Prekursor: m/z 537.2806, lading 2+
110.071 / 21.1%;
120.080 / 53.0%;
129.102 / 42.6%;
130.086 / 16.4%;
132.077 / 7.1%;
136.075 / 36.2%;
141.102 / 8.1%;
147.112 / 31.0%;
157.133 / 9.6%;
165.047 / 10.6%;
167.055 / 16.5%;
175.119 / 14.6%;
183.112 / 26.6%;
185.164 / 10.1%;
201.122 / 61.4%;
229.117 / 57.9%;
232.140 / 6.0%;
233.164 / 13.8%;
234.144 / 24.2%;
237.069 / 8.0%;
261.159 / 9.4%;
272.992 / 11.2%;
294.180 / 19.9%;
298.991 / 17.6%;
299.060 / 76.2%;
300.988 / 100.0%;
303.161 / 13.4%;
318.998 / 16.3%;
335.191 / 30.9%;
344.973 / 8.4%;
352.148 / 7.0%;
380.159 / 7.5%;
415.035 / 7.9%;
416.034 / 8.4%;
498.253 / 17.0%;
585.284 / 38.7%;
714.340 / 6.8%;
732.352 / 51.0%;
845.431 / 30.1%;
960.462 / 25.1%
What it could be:
#1 IDIFSYTSK, probability 0.99
Modifications: none | Elemental formula: C50H76N10O16 | Calculated monoisotopic mass: 1072.5441 Da | Bonds covered: 8 of 8 | Protein match: Non-canonical E2 ubiquitin-conjugating enzyme C-terminal domain-containing protein (DASC09_026260, A0AAV5QKW6) | Protein positions: 183-191 | Precursor neutral mass: 1072.547 Da | Order not shown by the fragments: none
Matched peaks:
- imm F, 120.08
- y1-H2O, 129.10
- y1-NH3, 130.09
- imm Y, 136.08
- y1, 147.11
- a2, 201.12
- b2, 229.12
- internal-IF-CO, 233.16
- y2, 234.14
- internal-IF, 261.16
- y3, 335.19
- internal-SYT, 352.15
- y4, 498.25
- y5, 585.28
- y6-H2O, 714.34
- y6, 732.35
- y7, 845.43
- y8, 960.46

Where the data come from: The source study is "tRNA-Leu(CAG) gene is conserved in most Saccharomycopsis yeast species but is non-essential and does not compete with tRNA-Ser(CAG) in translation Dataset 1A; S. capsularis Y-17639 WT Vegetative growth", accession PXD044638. The biological source of the sample is Saccharomycopsis capsularis. Conditions of this sample: strain: NRRL Y-17639; genotype: wild type; material: cells; medium: YPD agar; time: vegetative growth, 3 days. The peptides come from proteins digested with trypsin. For these measurements the instrument was Q Exactive. Fragments with a clear isotope pattern were recalculated as singly charged ions.